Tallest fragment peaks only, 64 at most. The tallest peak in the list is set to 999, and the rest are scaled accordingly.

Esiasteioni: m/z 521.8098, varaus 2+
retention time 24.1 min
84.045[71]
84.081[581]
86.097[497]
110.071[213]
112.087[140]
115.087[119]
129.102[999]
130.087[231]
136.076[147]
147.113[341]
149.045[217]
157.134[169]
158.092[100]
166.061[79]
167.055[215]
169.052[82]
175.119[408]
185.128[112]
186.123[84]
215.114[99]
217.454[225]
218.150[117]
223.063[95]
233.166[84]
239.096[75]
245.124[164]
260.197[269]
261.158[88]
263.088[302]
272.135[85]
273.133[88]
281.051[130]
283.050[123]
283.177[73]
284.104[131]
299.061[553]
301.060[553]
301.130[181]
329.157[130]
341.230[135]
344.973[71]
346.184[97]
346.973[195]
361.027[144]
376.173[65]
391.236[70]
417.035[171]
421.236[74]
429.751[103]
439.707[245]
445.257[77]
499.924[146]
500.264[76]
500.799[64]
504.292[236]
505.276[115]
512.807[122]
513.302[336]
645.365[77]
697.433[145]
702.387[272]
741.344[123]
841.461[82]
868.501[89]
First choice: LARGSLVGGGR
Chance of being right: 99%
Lower-ranked matches: none
Theoretical neutral mass: 1041.6043 Da
Precursor mass error: +0.7 ppm
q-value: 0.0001
Protein: Constitutive coactivator of PPAR-gamma-like protein 1 (FAM120A, Q6A0A9)
Measured neutral mass: 1041.605 Da
Order taken from the database: L1-A2, S5-L6
Peak labels:
- 175.119: y(1)
- 346.184: y(4)
- 445.257: y(5)
- 645.365: y(7)
- 702.387: y(8)
- 429.751: y(9)++
- 185.128: b(2)
- 341.230: b(3)
- 697.433: b(7)
- 868.501: b(10)
- 158.092: y(1)-NH3
- 215.114: y(2)-NH3
- 272.135: y(3)-NH3
- 329.157: y(4)-NH3
- 841.461: y(9)-NH3
- 421.236: y(9)-NH3++
- 157.134: a(2)
- 512.807: precursor-H2O++
- 513.302: precursor-NH3++
- 86.097: imm. L/I
- 112.087: imm. R-NH3

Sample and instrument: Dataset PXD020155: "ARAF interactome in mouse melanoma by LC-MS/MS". Taxon: Mus musculus. Recorded for this sample: strain: NRAS-mutated mouse melanoma cells; material: cultured melanoma cells; medium: HAM F-12 with 10% fetal bovine serum; extract: anti-ARAF immunoprecipitation, on-bead tryptic digest. The sample was digested using trypsin. The instrument was Q Exactive HF-X, and the fragmentation method was HCD.